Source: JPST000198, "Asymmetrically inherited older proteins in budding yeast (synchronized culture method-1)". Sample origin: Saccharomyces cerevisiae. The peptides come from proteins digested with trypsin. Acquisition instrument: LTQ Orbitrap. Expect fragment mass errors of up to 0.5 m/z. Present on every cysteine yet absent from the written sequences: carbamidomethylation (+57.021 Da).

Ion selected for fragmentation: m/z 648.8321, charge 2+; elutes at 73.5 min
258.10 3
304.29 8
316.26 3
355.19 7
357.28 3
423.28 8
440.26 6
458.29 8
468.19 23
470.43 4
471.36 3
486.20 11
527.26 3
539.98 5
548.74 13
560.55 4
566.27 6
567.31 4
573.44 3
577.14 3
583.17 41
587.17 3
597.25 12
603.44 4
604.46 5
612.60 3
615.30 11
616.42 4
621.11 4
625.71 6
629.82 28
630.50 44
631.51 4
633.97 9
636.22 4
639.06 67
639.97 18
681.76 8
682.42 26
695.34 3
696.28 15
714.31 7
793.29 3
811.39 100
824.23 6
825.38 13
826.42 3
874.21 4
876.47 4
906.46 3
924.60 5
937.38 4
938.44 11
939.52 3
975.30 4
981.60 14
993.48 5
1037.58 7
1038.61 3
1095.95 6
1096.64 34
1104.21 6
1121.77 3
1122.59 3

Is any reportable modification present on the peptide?
Yes. What should be reported: a heavy SILAC label on R11.

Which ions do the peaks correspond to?
316.26 [b3]; 355.19 [b4-H2O]; 423.28 [y3]; 458.29 [a5]; 468.19 [b5-H2O]; 486.20 [b5]; 548.74 [y9²⁺]; 566.27 [y4-NH3]; 583.17 [y4]; 597.25 [b6-H2O]; 615.30 [b6]; 616.42 [b6+i]; 682.42 [y5]; 696.28 [b7-H2O]; 714.31 [b7]; 811.39 [y6]; 906.46 [y7-H2O]; 924.60 [y7]; 981.60 [y8]; 1096.64 [y9]

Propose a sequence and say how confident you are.
SIDGIEVCLER(+6) - secure, 99%

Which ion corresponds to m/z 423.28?
m/z 423.28 is due to y3, that is, the last 3 residues (LER), charge 1+.

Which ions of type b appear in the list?
b3, b5, b6 and b7.

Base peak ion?
For m/z 811.39, the assignment is y6: the last 6 residues (EVCLER), charge 1+.